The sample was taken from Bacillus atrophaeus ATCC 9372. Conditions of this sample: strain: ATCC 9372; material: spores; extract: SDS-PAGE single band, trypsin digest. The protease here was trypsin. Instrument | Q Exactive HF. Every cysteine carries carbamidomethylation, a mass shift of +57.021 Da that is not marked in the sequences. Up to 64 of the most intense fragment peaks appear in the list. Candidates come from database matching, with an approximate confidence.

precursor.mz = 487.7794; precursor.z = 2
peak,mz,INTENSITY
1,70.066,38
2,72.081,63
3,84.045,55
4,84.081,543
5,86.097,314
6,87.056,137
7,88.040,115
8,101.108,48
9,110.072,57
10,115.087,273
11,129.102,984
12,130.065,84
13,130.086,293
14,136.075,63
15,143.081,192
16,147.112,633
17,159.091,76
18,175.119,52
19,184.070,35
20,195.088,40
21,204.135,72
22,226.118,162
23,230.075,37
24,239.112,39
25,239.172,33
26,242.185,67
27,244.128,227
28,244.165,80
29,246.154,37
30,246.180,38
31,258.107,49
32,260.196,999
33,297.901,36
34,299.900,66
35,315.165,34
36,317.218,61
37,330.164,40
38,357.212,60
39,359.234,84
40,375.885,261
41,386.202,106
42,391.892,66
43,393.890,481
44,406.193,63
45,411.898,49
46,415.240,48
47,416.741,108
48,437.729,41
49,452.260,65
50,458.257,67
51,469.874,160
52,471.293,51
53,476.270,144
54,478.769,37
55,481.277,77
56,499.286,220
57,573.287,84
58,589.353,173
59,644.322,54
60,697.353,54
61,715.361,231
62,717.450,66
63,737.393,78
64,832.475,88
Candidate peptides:
#1 AADKITDLK, probability 0.99
Modifications: none | Molecular formula: C42H75N11O15 | Calculated mass: 973.5444 Da | Backbone bonds with an ion: 7 of 8 | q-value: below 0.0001 | Taxon: Bacillus atrophaeus | Order taken from the database: T6-D7
Fragment ions: imm(K-NH3) at 84.081; imm(L/I) at 86.097; imm(D) at 88.040; imm(K) at 101.108; a2 at 115.087; y1-H2O at 129.102; y1-NH3 at 130.086; b2 at 143.081; y1 at 147.112; y2-H2O at 242.185; internal DK at 244.128; b3 at 258.107; y2 at 260.196; internal ADK at 315.165; internal ITD at 330.164; y3-H2O at 357.212; b4 at 386.202; y7 2+ at 416.741; y8 2+ at 452.260; y4-H2O at 458.257; a5 at 471.293; y4 at 476.270; prec-H2O 2+ at 478.769; b5-H2O at 481.277; b5 at 499.286; y5 at 589.353; b7-H2O at 697.353; b7 at 715.361; y6 at 717.450; y7 at 832.475